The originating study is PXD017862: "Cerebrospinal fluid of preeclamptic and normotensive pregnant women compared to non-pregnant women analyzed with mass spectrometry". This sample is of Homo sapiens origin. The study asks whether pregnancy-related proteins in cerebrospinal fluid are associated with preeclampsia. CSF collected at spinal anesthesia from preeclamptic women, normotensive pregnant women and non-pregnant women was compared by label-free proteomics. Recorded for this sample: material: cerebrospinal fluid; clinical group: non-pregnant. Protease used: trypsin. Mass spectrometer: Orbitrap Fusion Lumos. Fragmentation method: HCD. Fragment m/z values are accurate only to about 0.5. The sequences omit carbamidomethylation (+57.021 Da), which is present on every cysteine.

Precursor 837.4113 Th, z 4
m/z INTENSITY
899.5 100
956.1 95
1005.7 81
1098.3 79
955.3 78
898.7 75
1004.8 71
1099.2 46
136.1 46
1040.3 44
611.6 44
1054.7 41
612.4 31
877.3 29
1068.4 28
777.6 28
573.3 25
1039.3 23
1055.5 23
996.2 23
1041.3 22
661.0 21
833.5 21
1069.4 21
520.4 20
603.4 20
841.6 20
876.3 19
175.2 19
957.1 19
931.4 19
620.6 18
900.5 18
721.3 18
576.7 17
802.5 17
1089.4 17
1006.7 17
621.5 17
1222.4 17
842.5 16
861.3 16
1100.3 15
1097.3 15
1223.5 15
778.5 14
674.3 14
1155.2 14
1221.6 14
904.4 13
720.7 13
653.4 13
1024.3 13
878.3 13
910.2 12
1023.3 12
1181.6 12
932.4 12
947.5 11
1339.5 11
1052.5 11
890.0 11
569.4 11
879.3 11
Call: RM(ox)PCAEDYLSVVLN(deam)QLCVLHEKTPVSDR [uncertain]; RM(ox)PCAEDYLSVVLNQ(deam)LCVLHEKTPVSDR [outside chance]; RMP(ox)CAEDYLSVVLN(deam)QLCVLHEKTPVSDR [outside chance]
Labelled peaks (top candidate): y1 175.2, y5 573.3, y6 674.3, y7 802.5, y8 931.4, y9 1068.4, y10 1181.6, y13 2+ 777.6, y14 2+ 841.6, y15 2+ 898.7, y16 2+ 955.3, y17 2+ 1004.8, y18 2+ 1054.7, y19 2+ 1098.3, b7 876.3, b8 1039.3, b8 2+ 520.4, b9 2+ 576.7, b14 2+ 833.5, y17-H2O 2+ 996.2, b10-NH3 1222.4, immonium Y 136.1, y8 13C 932.4, y9 13C 1069.4, b10-NH3 13C 1223.5